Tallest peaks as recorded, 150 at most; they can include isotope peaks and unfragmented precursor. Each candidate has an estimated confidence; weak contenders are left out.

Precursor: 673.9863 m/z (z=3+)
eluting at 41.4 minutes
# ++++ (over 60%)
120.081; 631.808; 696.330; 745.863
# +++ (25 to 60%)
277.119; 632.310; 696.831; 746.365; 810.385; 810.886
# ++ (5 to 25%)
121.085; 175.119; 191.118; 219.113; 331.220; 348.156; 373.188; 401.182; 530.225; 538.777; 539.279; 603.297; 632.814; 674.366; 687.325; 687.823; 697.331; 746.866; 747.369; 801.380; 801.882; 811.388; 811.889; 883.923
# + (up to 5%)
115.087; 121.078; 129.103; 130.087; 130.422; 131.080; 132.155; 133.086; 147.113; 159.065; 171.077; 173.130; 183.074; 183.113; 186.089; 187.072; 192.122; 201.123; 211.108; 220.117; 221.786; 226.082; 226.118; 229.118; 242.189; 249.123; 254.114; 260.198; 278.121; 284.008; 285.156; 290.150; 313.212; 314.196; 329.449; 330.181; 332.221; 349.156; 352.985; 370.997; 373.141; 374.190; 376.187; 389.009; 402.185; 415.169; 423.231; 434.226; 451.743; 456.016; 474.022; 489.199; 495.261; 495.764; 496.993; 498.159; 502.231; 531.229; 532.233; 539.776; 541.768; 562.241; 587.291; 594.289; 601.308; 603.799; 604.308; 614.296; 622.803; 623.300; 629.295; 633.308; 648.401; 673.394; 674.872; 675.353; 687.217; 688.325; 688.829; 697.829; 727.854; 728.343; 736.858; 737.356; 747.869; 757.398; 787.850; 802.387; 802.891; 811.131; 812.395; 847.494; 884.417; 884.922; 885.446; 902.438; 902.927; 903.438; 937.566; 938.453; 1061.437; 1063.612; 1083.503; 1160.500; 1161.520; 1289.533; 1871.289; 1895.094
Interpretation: [Gln->pyro-Glu]-QAAFEVEGESSGAGLSADRR, 99%
Mods: cyclisation to pyroglutamate on the N-terminus; Mass error: +3.8 ppm; Matched intensity: 92%; Bond coverage: 13 of 19; Residues whose order the peaks leave open: Q1-A2, A13-D18
Annotation: {"745.863": "y15++", "696.330": "y14++", "120.081": "immonium F", "631.808": "y13++", "746.365": "y15++ iso1", "810.385": "y16++", "696.831": "y14++ iso1", "810.886": "y16++ iso1", "277.119": "internal FE", "632.310": "y13++ iso1", "746.866": "y15++ iso2", "373.188": "a4", "401.182": "b4", "331.220": "y2", "811.388": "y16++ iso2", "801.380": "y16-H2O++", "697.331": "y14++ iso2", "530.225": "b5", "538.777": "y11++", "687.325": "y14-H2O++", "348.156": "internal AFE", "801.882": "y16-H2O++ iso1", "632.814": "y13++ iso2", "687.823": "y14-H2O++ iso1", "811.889": "y16++ iso3", "191.118": "internal AF-CO", "747.369": "y15++ iso3", "219.113": "internal AF", "603.297": "y12++", "175.119": "y1", "539.279": "y11++ iso1", "121.085": "immonium F iso1", "883.923": "y17++", "697.829": "y14++ iso3", "249.123": "internal FE-CO", "531.229": "b5 iso1", "278.121": "internal FE iso1", "802.387": "y16-H2O++ iso2", "374.190": "a4 iso1", "402.185": "b4 iso1", "376.187": "internal FEV", "757.398": "y7-NH3", "629.295": "b6", "201.123": "internal LS", "736.858": "y15-H2O++", "539.776": "y11++ iso2", "229.118": "internal EV", "623.300": "y13-NH3++", "603.799": "y12++ iso1", "688.325": "y14-H2O++ iso2", "587.291": "y5-NH3", "254.114": "b3", "451.743": "y9++", "332.221": "y2 iso1", "737.356": "y15-H2O++ iso1", "495.261": "y10++", "802.891": "y16-H2O++ iso3", "313.212": "y2-H2O", "226.118": "a3", "885.446": "y9-NH3", "183.113": "internal LS-H2O", "594.289": "y12-H2O++", "622.803": "y13-H2O++", "211.108": "internal EV-H2O", "220.117": "internal AF iso1", "532.233": "b5 iso2", "495.764": "y10++ iso1", "349.156": "internal AFE iso1", "314.196": "y2-NH3", "688.829": "y14-H2O++ iso3", "187.072": "internal EG", "502.231": "a5", "192.122": "internal AF-CO iso1", "423.231": "y8++", "290.150": "internal AAF", "173.130": "internal LS-CO", "183.074": "b2", "186.089": "internal GAG"}

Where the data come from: Organism: Homo sapiens. Proteins were subjected to digestion with trypsin. The spectra were recorded with HCD fragmentation.